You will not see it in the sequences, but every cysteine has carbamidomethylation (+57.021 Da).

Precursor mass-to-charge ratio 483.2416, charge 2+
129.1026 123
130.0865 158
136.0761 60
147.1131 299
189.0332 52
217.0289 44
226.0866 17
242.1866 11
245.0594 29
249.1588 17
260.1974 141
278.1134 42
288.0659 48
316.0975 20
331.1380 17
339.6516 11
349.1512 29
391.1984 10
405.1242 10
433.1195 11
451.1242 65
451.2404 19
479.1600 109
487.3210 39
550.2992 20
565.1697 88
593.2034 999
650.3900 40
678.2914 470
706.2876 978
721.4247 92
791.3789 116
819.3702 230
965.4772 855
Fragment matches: 129.1026 y1-H2O+ | 130.0865 y1-NH3+ | 136.0761 immonium Y | 147.1131 y1+ | 242.1866 y2-H2O+ | 245.0594 b2+ | 260.1974 y2+ | 278.1134 internal YN | 316.0975 b3+ | 349.1512 internal AYN | 391.1984 internal YNI | 451.2404 precursor-CH4SO++ | 479.1600 b4+ | 487.3210 y4+ | 593.2034 b5+ | 650.3900 y5+ | 678.2914 a6+ | 706.2876 b6+ | 721.4247 y6+ | 791.3789 a7+ | 819.3702 b7+ | 965.4772 precursor+
Top hit: M(+15.99)D(-18.01)AYNIIK 0.90
Formula: C43H68N10O13S
Error: -0.2 ppm
Intensity explained: 92%
Backbone bonds with an ion: 6 of 7
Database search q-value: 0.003
Neutral mass: 964.469 Da
Order not fixed by the main ion series: M1-D2

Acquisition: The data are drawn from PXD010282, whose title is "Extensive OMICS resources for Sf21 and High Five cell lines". The study's record names Spodoptera frugiperda and Trichoplusia ni. Sample details: strain: High Five; material: cells; extract: tryptic peptides, high pH reversed-phase prefractionated; method: MaxQuant Andromeda peak list, HCD FTMS. Enzyme: trypsin. Fragments with a clear isotope pattern were recalculated as singly charged ions.